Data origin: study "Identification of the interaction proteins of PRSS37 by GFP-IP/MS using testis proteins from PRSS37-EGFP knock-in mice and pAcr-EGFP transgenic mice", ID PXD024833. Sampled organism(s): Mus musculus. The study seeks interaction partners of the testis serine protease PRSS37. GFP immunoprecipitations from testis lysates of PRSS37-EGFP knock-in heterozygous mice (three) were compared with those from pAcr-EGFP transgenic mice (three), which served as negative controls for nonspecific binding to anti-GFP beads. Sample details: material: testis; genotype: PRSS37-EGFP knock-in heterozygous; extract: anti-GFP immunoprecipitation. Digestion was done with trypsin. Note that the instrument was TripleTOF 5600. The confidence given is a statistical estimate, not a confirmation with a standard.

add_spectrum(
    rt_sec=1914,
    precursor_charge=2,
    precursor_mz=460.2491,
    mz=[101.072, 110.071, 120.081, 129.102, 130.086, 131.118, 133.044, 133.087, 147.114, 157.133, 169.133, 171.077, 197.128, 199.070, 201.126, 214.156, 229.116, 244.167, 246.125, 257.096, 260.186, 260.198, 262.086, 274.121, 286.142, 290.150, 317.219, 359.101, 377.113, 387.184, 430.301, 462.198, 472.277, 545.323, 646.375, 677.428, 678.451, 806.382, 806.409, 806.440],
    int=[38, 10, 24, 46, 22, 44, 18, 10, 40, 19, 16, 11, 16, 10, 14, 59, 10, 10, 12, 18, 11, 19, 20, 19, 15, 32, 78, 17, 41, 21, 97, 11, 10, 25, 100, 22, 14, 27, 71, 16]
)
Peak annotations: 646.375 y6, 430.301 y4, 317.219 y3, 806.409 y7, 129.102 y1-H2O, 377.113 internal C(cam)TD, 147.114 y1, 545.323 y5, 130.086 y1-NH3, 262.086 internal C(cam)T, 274.121 b2, 260.198 y2, 133.044 C(cam) immonium, 359.101 internal C(cam)TD-H2O, 286.142 internal DIG, 246.125 a2, 229.116 internal DI
ID: LC(cam)TDIGLK
Confidence: 0.99
PTMs: carbamidomethylation on C2
Monoisotopic mass: 918.4845 Da
Precursor error: -0.9 ppm
Intensity explained: 58%
Bond coverage: 7 of 7
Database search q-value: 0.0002
Protein's organism: Mus musculus
Measured neutral mass: 918.484 Da
Order not shown by the fragments: none